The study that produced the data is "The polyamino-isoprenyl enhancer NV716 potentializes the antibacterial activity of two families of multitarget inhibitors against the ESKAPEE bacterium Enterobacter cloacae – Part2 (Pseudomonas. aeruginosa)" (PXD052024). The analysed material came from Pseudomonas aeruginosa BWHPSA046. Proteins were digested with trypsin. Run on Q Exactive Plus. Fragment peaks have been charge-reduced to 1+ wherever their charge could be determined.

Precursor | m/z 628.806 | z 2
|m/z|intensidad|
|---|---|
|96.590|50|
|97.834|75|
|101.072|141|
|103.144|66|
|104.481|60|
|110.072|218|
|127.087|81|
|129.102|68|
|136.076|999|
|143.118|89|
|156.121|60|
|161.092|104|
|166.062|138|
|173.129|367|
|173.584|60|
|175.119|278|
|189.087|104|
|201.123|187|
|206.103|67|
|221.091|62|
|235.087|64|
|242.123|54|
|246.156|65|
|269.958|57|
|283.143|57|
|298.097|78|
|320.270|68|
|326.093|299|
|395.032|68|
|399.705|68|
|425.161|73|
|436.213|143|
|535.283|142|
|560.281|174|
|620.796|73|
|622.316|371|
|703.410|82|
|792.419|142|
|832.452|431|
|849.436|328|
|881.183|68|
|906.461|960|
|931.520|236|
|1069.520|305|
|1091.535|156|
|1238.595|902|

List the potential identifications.
1. [Formyl]-HC[Carbamidomethyl]VETVNTIR (fairly confident)

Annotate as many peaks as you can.
175.119 → y1
703.410 → y6
832.452 → y7
931.520 → y8
166.062 → b1
326.093 → b2
425.161 → b3
298.097 → a2
110.072 → imm H